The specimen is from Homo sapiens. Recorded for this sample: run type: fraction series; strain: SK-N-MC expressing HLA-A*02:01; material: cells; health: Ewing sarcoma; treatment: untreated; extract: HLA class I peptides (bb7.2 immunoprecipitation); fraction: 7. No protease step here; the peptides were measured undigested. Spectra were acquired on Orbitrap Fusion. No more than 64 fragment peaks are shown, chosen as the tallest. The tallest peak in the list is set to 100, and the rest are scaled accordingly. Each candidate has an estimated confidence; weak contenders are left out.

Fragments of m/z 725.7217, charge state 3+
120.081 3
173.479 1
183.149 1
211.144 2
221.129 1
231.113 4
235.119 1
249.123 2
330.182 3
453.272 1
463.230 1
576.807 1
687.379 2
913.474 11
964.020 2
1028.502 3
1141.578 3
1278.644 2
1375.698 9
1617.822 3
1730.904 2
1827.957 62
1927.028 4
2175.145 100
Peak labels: 687.379 -> y6+, 913.474 -> y8+, 1028.502 -> y9+, 1141.578 -> y10+, 1278.644 -> y11+, 1375.698 -> y12+, 1617.822 -> y14+, 1730.904 -> y15+, 1827.957 -> y16+, 1927.028 -> y17+, 964.020 -> y17++, 249.123 -> b2+, 231.113 -> b2-H2O+, 330.182 -> b3-H2O+, 221.129 -> a2+, 2175.145 -> precursor+, 183.149 -> internal-PL-CO, 211.144 -> internal-PL, 235.119 -> internal-PH, 453.272 -> internal-PLLE, 463.230 -> internal-PHLD, 120.081 -> immonium F
Candidate sequences: {"FTVPLLEPHLDPEAAEQIR": "99%"}
Modifications: none; Formula: C99H155N25O30; Calculated mass: 2174.1372 Da; Precursor mass error: +2.8 ppm; Intensity explained: 99%; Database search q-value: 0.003; Taxon: Homo sapiens; Order taken from the database: F1-T2, L6-E7, P12-E13, A14-R19